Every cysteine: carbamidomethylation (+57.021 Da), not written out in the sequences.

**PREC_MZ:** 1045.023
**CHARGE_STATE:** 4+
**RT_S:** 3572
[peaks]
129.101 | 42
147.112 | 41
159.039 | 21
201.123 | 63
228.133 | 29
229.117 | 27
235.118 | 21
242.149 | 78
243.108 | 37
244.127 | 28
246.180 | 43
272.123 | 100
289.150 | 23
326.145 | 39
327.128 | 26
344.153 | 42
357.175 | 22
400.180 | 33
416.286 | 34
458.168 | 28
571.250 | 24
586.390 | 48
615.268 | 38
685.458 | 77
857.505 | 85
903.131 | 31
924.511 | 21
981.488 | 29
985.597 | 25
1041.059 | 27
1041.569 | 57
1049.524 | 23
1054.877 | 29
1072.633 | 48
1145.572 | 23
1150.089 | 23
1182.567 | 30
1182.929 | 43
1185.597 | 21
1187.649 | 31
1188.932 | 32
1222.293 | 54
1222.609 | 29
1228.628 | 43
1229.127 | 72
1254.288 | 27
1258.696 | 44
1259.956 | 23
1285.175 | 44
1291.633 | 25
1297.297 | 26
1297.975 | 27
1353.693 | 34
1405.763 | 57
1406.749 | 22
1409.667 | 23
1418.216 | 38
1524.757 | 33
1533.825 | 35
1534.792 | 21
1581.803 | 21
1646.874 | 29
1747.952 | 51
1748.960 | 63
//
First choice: [+43.0058]-DIQNTQCLLNVEHLSAGCPHVTLQFADSKGDVGLGLVK [99%]
Monoisotopic mass: 4176.0732 Da | Matched intensity: 70% | Bonds covered: 24 of 37 | Protein match: Staphylococcal nuclease domain-containing protein 1 (SND1, Q7KZF4) | Protein positions: 820-857 | Protein's organism: Homo sapiens | Observed mass: 4176.063 Da | Order not fixed by the main ion series: N4-T5, C7-L9, N10-V11, S15-C18, P19-V21, T22-L23, G30-D31, G33-L34, G35-L36
Fragment assignments:
147.112: y1
246.180: y2
416.286: y4
586.390: y6
685.458: y7
857.505: y9
985.597: y10
1072.633: y11
1187.649: y12
1258.696: y13
1405.763: y14
1533.825: y15
1747.952: y17
1041.059: y20^2
1228.628: y24^2
1285.175: y25^2
1353.693: y26^2
1418.216: y27^2
1524.757: y29^2
1145.572: y32^3
1259.956: y35^3
159.039: b1
272.123: b2
400.180: b3
615.268: b5
129.101: y1-18
244.127: a2
201.123: internal LS
228.133: internal LN
229.117: internal VE
235.118: internal PH
242.149: internal IQ
243.108: internal QN
326.145: internal QNT-18
344.153: internal QNT
1041.569: y20^2 isotope
1229.127: y24^2 isotope
1748.960: y17 isotope

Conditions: The sample was sourced from Homo sapiens. Sample details: clinical group: histologically normal; time: fetal; material: testis; extract: basic reversed-phase peptide fractionation; method: basic reversed-phase fractionation, LTQ Orbitrap Elite; fraction: 17. Digestion was done with trypsin. Tandem mass spectra were obtained by HCD.